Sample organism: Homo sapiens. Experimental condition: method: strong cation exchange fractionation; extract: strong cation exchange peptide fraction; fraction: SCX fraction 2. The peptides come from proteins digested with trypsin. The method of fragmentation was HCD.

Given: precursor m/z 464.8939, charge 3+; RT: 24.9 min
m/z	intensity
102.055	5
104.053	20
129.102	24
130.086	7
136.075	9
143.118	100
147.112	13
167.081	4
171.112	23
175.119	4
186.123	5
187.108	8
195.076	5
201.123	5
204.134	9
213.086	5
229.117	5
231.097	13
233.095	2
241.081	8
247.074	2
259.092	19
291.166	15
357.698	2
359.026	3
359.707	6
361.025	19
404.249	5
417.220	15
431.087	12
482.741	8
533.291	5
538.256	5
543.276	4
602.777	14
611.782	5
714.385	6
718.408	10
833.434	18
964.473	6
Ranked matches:
1. AVEEMN(deam)GKEISGK (confidence 0.99)
Chemical formula: C57H97N15O23S
Precursor mass error: -0.3 ppm
Explained intensity: 83%
Backbone bonds with an ion: 9 of 12
Protein match: Polyadenylate-binding protein 4 (PABPC4, Q13310)
Residues: 247-259
Taxon: Homo sapiens
Stretches of unproven order: A1-V2, G7-K8
Ions assigned: 143.118: a2; 129.102: y1-H2O; 171.112: b2; 104.053: imm M; 259.092: internal-EE; 833.434: y8; 417.220: y8^2; 291.166: y3; 602.777: y11-H2O^2; 147.112: y1; 231.097: internal-EE-CO; 718.408: y7; 204.134: y2; 482.741: y9^2; 241.081: internal-EE-H2O; 187.108: y2-NH3; 130.086: y1-NH3; 964.473: y9; 359.707: y7^2; 186.123: y2-H2O; 229.117: internal-VE; 611.782: y11^2; 201.123: internal-IS; 533.291: y5; 102.055: imm E; 538.256: y10-H2O^2; 404.249: y4; 247.074: internal-MN(deam)